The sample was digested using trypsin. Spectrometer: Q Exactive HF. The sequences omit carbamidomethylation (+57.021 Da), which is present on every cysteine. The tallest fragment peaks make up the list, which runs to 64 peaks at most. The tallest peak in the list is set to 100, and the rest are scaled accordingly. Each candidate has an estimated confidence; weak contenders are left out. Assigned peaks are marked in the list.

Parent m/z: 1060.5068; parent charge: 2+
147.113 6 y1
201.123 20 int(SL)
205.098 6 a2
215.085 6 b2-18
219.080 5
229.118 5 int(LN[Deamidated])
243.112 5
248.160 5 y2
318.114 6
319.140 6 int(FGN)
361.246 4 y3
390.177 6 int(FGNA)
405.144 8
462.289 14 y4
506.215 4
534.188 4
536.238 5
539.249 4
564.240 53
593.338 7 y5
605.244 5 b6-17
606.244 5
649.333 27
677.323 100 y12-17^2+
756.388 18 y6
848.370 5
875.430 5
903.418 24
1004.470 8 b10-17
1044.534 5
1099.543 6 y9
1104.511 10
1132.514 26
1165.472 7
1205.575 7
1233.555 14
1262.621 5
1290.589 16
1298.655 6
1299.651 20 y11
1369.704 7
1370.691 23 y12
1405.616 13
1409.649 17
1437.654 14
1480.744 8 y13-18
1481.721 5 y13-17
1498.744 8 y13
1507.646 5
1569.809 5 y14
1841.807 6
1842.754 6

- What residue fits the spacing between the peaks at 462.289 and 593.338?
  The match is methionine (M): gap 131.049, residue mass 131.040.

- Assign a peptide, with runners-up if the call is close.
  MTFGNAQASLN[Deamidated]DIYMTLTK
Estimated confidence: 0.95

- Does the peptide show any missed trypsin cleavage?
  Count: 0.

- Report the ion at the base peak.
  mz=677.323; ion=y12-17^2+; description=the last 12 residues (ASLNDIYMTLTK), charge 2+ after loss of ammonia

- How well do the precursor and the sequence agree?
  The error is +1.2 ppm relative to the theoretical m/z of 1060.5056.

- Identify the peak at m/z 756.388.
  The ion at m/z 756.388 is y6, corresponding to the last 6 residues (YMTLTK), charge 1+.